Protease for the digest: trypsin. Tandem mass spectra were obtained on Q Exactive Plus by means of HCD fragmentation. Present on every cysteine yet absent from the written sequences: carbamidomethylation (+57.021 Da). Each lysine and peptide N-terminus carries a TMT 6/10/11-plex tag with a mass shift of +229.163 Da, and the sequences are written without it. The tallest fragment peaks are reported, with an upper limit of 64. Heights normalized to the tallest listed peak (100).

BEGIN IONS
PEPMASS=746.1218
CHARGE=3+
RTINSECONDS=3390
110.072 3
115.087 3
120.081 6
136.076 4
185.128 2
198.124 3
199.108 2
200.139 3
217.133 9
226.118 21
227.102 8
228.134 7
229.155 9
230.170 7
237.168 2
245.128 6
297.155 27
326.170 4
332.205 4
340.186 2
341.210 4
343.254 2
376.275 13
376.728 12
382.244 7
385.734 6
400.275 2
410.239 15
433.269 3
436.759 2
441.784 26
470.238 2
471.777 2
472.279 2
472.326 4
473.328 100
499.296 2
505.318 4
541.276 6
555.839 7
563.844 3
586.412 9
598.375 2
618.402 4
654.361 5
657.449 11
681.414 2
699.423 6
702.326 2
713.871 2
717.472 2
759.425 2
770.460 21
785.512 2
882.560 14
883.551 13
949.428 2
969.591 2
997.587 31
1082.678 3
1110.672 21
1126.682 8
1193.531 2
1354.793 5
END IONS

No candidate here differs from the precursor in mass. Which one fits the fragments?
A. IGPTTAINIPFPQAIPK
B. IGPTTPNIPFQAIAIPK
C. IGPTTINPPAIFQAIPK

Option A: IGPTTAINIPFPQAIPK. b and y ion matches: 19 for A, 9 for B and 10 for C.

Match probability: 0.99
Ion assignments:
- y2, 473.328
- b8, 997.587
- internal-PQA, 297.155
- y6++, 441.784
- b9, 1110.672
- b6, 770.460
- internal-PQ, 226.118
- internal-PQAI, 410.239
- y6, 882.560
- b7, 883.551
- y1, 376.275
- y4, 657.449
- y3, 586.412
- internal-PF-CO, 217.133
- y8, 1126.682
- whole tag, 230.170
- internal-IN, 228.134
- Imm-F, 120.081
- internal-PF, 245.128
- internal-PFPQA, 541.276
- b5, 699.423
- b11, 1354.793
- internal-PFPQAI, 654.361
- internal-PQ-CO, 198.124
- a9, 1082.678
- internal-IN-CO, 200.139
- y8++, 563.844
- y6-NH3++, 433.269
- b5-H2O, 681.414
- b1, 343.254
- internal-PT, 199.108
- internal-PFPQ, 470.238
- y2++, 237.168
- y5, 785.512
- b2, 400.275
- a8, 969.591
- b4, 598.375
- internal-AI, 185.128